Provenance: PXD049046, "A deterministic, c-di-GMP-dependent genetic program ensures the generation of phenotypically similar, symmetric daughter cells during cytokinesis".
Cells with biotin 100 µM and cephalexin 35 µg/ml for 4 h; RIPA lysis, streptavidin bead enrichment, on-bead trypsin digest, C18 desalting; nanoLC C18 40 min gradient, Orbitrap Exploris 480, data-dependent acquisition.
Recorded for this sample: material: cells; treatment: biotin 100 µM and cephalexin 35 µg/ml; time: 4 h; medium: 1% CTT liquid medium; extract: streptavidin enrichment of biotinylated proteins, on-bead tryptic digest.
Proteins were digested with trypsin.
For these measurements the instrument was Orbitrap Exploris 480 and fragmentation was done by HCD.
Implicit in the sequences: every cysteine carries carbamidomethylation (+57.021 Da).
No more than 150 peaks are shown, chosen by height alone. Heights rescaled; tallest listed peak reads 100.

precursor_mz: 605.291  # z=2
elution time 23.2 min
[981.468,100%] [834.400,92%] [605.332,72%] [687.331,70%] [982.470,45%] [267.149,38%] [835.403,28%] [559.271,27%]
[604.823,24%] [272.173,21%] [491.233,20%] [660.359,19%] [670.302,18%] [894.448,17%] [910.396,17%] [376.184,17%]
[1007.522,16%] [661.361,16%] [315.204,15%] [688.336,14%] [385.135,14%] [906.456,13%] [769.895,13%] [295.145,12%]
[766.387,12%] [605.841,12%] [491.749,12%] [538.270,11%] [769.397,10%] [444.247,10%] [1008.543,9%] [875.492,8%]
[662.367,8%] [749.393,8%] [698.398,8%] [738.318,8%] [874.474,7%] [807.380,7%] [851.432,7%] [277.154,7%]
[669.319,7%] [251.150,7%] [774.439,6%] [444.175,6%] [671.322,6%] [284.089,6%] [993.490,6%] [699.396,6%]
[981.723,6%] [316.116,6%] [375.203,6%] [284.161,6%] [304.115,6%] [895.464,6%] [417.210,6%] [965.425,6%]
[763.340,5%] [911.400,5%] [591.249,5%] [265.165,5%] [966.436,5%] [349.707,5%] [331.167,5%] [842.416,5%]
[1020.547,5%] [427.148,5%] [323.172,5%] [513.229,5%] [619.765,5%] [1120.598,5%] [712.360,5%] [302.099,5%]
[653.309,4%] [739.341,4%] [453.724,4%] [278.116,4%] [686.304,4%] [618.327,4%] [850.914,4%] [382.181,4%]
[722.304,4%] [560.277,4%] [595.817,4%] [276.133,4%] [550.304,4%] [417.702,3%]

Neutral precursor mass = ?
1208.567 Da; that is (m/z − 1.00728) times 2.

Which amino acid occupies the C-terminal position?
K, lysine.

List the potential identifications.
DIFFQDEAPK - 99%

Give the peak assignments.
y3 315.20
y4 444.25
y5 559.27
y6 687.33
y7 834.40
y7 2+ 417.70
y8 981.47
y8 2+ 491.23
b3 376.18
y6-H2O 669.32
y6-NH3 670.30
int(FF-CO) 267.15
int(FQ) 276.13
int(FF) 295.15
int(DEA) 316.12
int(QDEA) 444.18
y5 M+1 560.28
y6 M+1 688.34
y7 M+1 835.40
y8 M+1 982.47

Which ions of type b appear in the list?
b3.

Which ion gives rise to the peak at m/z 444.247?
You are looking at y4 at m/z 444.247, which corresponds to the last 4 residues (EAPK), charge 1+.

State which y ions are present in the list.
y3, y4, y5, y6, y7 and y8.

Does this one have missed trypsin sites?
Zero.